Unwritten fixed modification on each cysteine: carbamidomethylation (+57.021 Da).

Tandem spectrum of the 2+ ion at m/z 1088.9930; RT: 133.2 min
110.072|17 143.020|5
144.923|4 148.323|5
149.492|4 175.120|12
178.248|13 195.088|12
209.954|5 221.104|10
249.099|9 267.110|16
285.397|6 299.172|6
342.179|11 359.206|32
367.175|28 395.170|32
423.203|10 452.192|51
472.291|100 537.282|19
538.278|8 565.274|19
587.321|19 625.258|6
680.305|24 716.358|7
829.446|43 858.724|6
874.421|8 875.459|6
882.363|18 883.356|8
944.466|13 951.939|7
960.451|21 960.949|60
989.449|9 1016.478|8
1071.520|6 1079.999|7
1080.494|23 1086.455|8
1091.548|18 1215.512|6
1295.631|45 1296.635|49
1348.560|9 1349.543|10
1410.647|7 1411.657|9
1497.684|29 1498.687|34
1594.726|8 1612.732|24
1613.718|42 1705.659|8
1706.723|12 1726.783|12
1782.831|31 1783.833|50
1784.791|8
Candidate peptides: {"GAEHGIDSDGFFDLEDLPSR": 0.99}
Mods: none | Monoisotopic mass: 2175.9709 Da | Taxon: Caenorhabditis elegans | Measured neutral mass: 2175.971 Da | Residues whose order the peaks leave open: G1-E3, G10-F11, P18-S19
Explained peaks:
| m/z | ion |
|---|---|
| 110.072 | immonium H |
| 175.120 | y(1) |
| 195.088 | HG internal |
| 249.099 | EH-H2O internal |
| 267.110 | EH internal |
| 342.179 | y(3)-NH3 |
| 359.206 | y(3) |
| 367.175 | a(4) |
| 395.170 | b(4) |
| 423.203 | HGID internal |
| 452.192 | b(5) |
| 472.291 | y(4) |
| 537.282 | a(6) |
| 565.274 | b(6) |
| 587.321 | y(5) |
| 680.305 | b(7) |
| 716.358 | y(6) |
| 829.446 | y(7) |
| 882.363 | b(9) |
| 944.466 | y(8) |
| 951.939 | y(17)-NH3++ |
| 960.451 | y(17)++ |
| 1079.999 | p-H2O++ |
| 1080.494 | p-NH3++ |
| 1086.455 | b(11) |
| 1091.548 | y(9) |
| 1215.512 | b(12)-H2O |
| 1295.631 | y(11) |
| 1296.635 | y(11) isotope |
| 1348.560 | b(13) |
| 1410.647 | y(12) |
| 1411.657 | y(12) isotope |
| 1497.684 | y(13) |
| 1498.687 | y(13) isotope |
| 1594.726 | y(14)-H2O |
| 1612.732 | y(14) |
| 1782.831 | y(16) |
| 1783.833 | y(16) isotope |

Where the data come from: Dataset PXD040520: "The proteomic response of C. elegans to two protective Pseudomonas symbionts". The sample comes from Caenorhabditis elegans. Sample details: material: whole body; genotype: wild type; treatment: Pseudomonas lurida MYb11; time: 12 h post L4 (young adult); medium: peptone-free medium plates. The protease here was trypsin. Setup: Orbitrap Fusion Lumos, HCD.